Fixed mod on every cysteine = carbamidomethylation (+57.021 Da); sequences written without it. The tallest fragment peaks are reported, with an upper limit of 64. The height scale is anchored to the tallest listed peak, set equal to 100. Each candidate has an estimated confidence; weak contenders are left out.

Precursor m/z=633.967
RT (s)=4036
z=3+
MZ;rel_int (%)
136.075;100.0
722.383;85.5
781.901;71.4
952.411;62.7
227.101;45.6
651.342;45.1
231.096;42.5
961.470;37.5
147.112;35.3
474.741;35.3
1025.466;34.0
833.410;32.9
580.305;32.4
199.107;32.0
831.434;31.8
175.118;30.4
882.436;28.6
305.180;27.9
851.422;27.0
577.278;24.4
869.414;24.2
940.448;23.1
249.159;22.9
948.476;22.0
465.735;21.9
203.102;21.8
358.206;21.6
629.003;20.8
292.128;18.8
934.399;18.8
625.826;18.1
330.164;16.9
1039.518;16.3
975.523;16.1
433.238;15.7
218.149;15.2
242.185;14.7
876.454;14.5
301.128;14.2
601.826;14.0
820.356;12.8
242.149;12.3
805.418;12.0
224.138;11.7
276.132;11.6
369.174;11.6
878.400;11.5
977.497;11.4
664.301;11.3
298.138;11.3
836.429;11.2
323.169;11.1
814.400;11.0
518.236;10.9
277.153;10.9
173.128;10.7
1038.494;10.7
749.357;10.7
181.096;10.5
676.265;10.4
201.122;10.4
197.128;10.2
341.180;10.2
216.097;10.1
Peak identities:
136.075 immonium Y
147.112 y1
199.107 internal PE-CO
201.122 y2-NH3
216.097 internal QS
218.149 y2
227.101 internal PE
249.159 a2
276.132 internal FQ
277.153 b2
298.138 internal PEA
301.128 internal YH
305.180 y3
369.174 internal PEAA
433.238 y4
465.735 y9-H2O^2
474.741 y9^2
577.278 b4
580.305 y5
651.342 y6
664.301 b5
722.383 y7
820.356 b7-H2O
833.410 y8-H2O
851.422 y8
934.399 b8-H2O
948.476 y9
952.411 b8
Shortlist:
1. YLYHSSSNPEAAFQSAK, very strong, 99%
Modifications: none
Formula: C85H122N22O28
Backbone bonds with an ion: 12 of 16
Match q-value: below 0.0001
From protein: Nucleoporin 205 (NUP205, A0A671U7X7)
Species: Sparus aurata
Precursor neutral mass: 1898.879 Da
Residues the ladder does not order: Y1-L2, Y3-H4, S6-N8

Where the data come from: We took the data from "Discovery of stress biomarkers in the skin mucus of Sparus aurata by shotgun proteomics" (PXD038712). The sample derives from Sparus aurata. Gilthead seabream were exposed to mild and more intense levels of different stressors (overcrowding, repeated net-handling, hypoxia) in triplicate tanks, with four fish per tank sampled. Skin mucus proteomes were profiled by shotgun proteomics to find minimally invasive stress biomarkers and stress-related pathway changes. Recorded for this sample: material: skin mucus; treatment: hypoxia. The proteins were cleaved with trypsin. Measured on Q Exactive.